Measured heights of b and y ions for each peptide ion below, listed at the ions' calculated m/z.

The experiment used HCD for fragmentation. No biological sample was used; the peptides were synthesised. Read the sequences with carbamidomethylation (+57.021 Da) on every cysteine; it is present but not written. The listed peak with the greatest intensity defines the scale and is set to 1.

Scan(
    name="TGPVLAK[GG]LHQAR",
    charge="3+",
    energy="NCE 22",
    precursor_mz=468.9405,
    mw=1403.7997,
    ions={469.270: (1.00, "y7²⁺"), 623.873: (0.50, "y10²⁺"), 525.812: (0.48, "y8²⁺"), 575.346: (0.19, "y9²⁺"), 652.383: (0.17, "y11²⁺"), 159.076: (0.08, "b2"), 355.198: (0.04, "b4"), 433.751: (0.04, "y6²⁺"), 468.282: (0.04, "b5"), 511.274: (0.04, "y4"), 256.129: (0.02, "b3")}
)

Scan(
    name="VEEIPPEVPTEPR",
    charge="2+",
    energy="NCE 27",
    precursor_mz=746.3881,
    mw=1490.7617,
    ions={511.269: (1.00, "y9²⁺"), 1021.531: (0.76, "y9"), 358.161: (0.37, "b3"), 229.118: (0.12, "b2"), 471.245: (0.09, "b4"), 924.479: (0.08, "y8"), 599.315: (0.06, "y5"), 272.172: (0.05, "y2"), 462.743: (0.03, "y8²⁺"), 698.383: (0.03, "y6"), 567.811: (0.02, "y10²⁺"), 568.298: (0.02, "b5"), 893.461: (0.02, "b8"), 1134.615: (0.02, "y10"), 1263.658: (0.02, "y11")}
)

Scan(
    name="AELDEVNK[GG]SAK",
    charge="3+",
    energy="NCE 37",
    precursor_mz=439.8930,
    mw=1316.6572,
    ions={201.087: (1.00, "b2"), 661.363: (0.80, "y5"), 305.182: (0.71, "y3"), 547.320: (0.57, "y4"), 147.113: (0.38, "y1"), 760.431: (0.38, "y6"), 1004.501: (0.26, "y8"), 218.150: (0.24, "y2"), 889.474: (0.19, "y7"), 429.198: (0.10, "b4"), 314.171: (0.07, "b3"), 586.283: (0.03, "b10²⁺"), 380.719: (0.02, "y6²⁺"), 558.241: (0.02, "b5")}
)

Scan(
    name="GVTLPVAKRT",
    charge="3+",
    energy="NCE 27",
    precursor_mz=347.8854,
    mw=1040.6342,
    ions={336.214: (1.00, "y6²⁺"), 671.420: (0.48, "y6"), 475.299: (0.19, "y4"), 574.367: (0.09, "y5"), 443.279: (0.08, "y8²⁺"), 157.097: (0.07, "b2"), 392.756: (0.06, "y7²⁺"), 404.262: (0.03, "y3"), 287.687: (0.01, "y5²⁺")}
)

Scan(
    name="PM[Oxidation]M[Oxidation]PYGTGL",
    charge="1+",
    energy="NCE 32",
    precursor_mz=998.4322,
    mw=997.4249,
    ions={607.309: (1.00, "y6"), 392.131: (0.87, "b3"), 245.095: (0.65, "b2"), 652.247: (0.16, "b5"), 754.344: (0.14, "y7"), 510.256: (0.07, "y5"), 709.268: (0.05, "b6"), 189.123: (0.04, "y2"), 347.193: (0.04, "y4"), 489.184: (0.04, "b4"), 810.316: (0.04, "b7"), 290.171: (0.03, "y3"), 867.338: (0.01, "b8"), 901.379: (0.01, "y8")}
)

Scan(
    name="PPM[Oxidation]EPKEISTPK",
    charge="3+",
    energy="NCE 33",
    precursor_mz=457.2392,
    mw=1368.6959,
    ions={244.166: (1.00, "y2"), 636.829: (0.72, "y11²⁺"), 471.191: (0.50, "b4"), 674.372: (0.39, "y6"), 450.263: (0.36, "y8²⁺"), 147.113: (0.26, "y1"), 545.329: (0.26, "y5"), 432.245: (0.25, "y4"), 899.520: (0.20, "y8"), 413.194: (0.14, "b7²⁺"), 345.213: (0.13, "y3"), 588.302: (0.11, "y10²⁺"), 195.113: (0.09, "b2"), 469.736: (0.09, "b8²⁺"), 802.467: (0.09, "y7"), 342.148: (0.08, "b3"), 696.339: (0.08, "b6"), 1028.562: (0.08, "y9"), 568.244: (0.06, "b5"), 401.737: (0.04, "y7²⁺"), 563.776: (0.04, "b10²⁺"), 825.381: (0.04, "b7"), 348.673: (0.03, "b6²⁺")}
)

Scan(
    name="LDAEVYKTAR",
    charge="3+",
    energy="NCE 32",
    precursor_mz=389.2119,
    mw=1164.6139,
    ions={638.362: (1.00, "y5"), 475.299: (0.49, "y4"), 737.430: (0.43, "y6"), 347.204: (0.32, "y3"), 526.772: (0.19, "y9²⁺"), 369.219: (0.16, "y6²⁺"), 469.259: (0.16, "y8²⁺"), 866.473: (0.16, "y7"), 175.119: (0.15, "y1"), 229.118: (0.11, "b2"), 319.685: (0.11, "y5²⁺"), 433.740: (0.11, "y7²⁺"), 300.155: (0.07, "b3"), 246.156: (0.06, "y2"), 238.153: (0.03, "y4²⁺")}
)

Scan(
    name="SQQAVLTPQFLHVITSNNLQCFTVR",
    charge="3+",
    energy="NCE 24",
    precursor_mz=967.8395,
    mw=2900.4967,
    ions={1194.628: (1.00, "y20²⁺"), 1087.562: (0.75, "y18²⁺"), 1138.086: (0.66, "y19²⁺"), 1244.162: (0.49, "y21²⁺"), 415.194: (0.42, "b4"), 1279.681: (0.39, "y22²⁺"), 216.098: (0.36, "b2"), 514.262: (0.32, "b5"), 344.156: (0.28, "b3"), 1343.710: (0.20, "y23²⁺"), 627.346: (0.13, "b6"), 1339.642: (0.12, "y11"), 728.394: (0.11, "b7"), 1452.726: (0.09, "y12"), 810.393: (0.07, "y6"), 175.119: (0.05, "y1"), 682.334: (0.04, "y5"), 1238.595: (0.04, "y10"), 1551.795: (0.04, "y13"), 1688.854: (0.04, "y14"), 375.235: (0.03, "y3"), 832.462: (0.03, "b15²⁺"), 844.930: (0.03, "y14²⁺"), 923.477: (0.03, "y7"), 1037.520: (0.03, "y8"), 1151.563: (0.03, "y9"), 274.187: (0.01, "y2"), 522.303: (0.01, "y4"), 975.007: (0.01, "y16²⁺")}
)

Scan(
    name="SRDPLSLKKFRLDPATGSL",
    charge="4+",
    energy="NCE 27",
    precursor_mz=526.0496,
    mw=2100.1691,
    ions={657.365: (1.00, "b18³⁺"), 628.355: (0.80, "b17³⁺"), 132.102: (0.73, "y1"), 609.348: (0.36, "b16³⁺"), 519.635: (0.25, "b13³⁺"), 575.665: (0.22, "b15³⁺"), 219.134: (0.21, "y2"), 778.949: (0.15, "b13²⁺"), 769.420: (0.07, "b7"), 862.994: (0.07, "b15²⁺"), 942.029: (0.07, "b17²⁺"), 656.336: (0.06, "b6"), 513.309: (0.04, "b9²⁺"), 551.986: (0.03, "b14³⁺"), 823.485: (0.03, "y15²⁺"), 897.515: (0.02, "b8"), 545.293: (0.01, "y6"), 620.019: (0.01, "y17³⁺")}
)